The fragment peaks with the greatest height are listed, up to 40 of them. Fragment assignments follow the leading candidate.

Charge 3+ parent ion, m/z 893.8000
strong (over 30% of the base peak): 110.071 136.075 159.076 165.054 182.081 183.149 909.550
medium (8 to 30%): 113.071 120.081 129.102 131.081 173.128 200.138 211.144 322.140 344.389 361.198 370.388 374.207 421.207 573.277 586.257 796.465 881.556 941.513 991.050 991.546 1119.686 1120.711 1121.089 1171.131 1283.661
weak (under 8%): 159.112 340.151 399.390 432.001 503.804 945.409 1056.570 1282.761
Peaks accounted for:
  182.081 y1 +Y
  340.151 y3 +GT
  796.465 b8
  909.550 b9 +I
  503.804 b10 2+ +P
  1119.686 b11 +I
  1282.761 b12 +Y
  941.513 b17 2+
  991.050 b18 2+ +V
  1056.570 b19 2+ +M
  1121.089 b20 2+ +E
  322.140 y3-H2O
  421.207 y4-H2O
  881.556 a9
  131.081 internal-GT-CO
  159.076 internal-GT
  183.149 internal-PI-CO
  211.144 internal-PI
  374.207 internal-PIY
  110.071 imm H
  136.075 imm Y
  991.546 b18 2+ 13C
Peptide call: GGTRPITLIPIYIGYEHVMEVGTY (fairly confident, 90%)
Modifications: none; Calculated mass: 2678.3778 Da; Precursor mass error: +0.1 ppm; Share of listed intensity explained: 74%; Bonds covered: 11 of 23; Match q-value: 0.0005; Protein match: Glycerol-3-phosphate acyltransferase (plsB, P58130); Residues: 412-435; Observed mass: 2678.378 Da; Order taken from the database: G1-L8, I13-H17, G22-T23

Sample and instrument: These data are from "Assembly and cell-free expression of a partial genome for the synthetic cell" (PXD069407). Sample conditions: material: cell-free expression reaction (PURE system); time: 16 h at 37 °C; extract: tryptic digest. Proteins were subjected to digestion with trypsin. MS instrument: Q Exactive.